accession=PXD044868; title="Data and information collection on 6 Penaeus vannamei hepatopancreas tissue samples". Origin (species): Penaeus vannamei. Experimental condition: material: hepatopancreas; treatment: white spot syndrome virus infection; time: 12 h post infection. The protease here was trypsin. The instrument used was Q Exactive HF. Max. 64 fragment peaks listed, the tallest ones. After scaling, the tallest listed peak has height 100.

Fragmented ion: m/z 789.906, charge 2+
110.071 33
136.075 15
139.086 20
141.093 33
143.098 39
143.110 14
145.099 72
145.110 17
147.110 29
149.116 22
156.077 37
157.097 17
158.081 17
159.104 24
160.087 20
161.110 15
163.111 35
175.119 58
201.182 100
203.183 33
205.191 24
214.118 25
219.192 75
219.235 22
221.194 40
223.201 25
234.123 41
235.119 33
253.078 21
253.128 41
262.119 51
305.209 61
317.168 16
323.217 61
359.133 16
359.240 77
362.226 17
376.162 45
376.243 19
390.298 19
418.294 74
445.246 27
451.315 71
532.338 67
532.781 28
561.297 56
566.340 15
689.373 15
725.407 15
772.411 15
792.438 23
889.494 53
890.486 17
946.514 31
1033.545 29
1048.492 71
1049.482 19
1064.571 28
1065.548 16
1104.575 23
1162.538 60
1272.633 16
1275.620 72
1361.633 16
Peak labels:
451.32,y1 +K[iTRAQ8plex]
566.34,y2 +D
792.44,y4 +PE
889.49,y5 +P
946.51,y6 +G
1033.55,y7 +S
1104.58,y8 +A
262.12,b2 +NF
376.16,b4 +GG
359.13,b4-NH3
234.12,a2
Best hit: NFGGVASGPPEDK[iTRAQ8plex]
Match confidence: 99%
Also possible: none found
Mods: an iTRAQ 8-plex tag on K13
Calculated mass: 1577.7992 Da
Share of listed intensity explained: 18%
Bond coverage: 9 of 12
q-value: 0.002
Precursor neutral mass: 1577.797 Da